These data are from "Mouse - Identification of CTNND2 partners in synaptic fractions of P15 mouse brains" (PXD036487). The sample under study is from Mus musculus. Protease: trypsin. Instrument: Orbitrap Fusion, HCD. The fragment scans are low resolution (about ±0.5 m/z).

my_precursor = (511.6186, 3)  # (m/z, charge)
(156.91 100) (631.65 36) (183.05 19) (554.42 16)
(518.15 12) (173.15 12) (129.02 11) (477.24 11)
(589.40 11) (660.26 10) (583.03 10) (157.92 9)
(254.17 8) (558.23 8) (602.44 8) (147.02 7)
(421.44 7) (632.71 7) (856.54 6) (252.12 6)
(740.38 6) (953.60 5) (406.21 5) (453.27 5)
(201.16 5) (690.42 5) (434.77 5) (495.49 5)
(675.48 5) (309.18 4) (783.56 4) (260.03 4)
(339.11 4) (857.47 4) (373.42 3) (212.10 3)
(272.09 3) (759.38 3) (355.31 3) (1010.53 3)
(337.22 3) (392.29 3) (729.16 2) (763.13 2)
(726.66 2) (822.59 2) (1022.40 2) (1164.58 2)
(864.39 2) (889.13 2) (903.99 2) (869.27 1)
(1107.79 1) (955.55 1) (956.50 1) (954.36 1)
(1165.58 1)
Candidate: VTAPGPGPPVAAGGKEK
P(correct): 99%
Competing matches: none in contention
Theoretical neutral mass: 1531.8358 Da; Mass error: -1.2 ppm; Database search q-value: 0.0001; Taxon: Mus musculus; Residues whose order the peaks leave open: V1-T2, G13-E16
Annotation:
631.65: y14 2+
183.05: b2-H2O
554.42: y12 2+
518.15: y5
173.15: a2
477.24: y10 2+
589.40: y6
660.26: y7
583.03: y13 2+
147.02: y1
856.54: y9
953.60: y10
201.16: b2
857.47: y9 M+1
272.09: b3
759.38: y8
1010.53: y11
1164.58: y13
1165.58: y13 M+1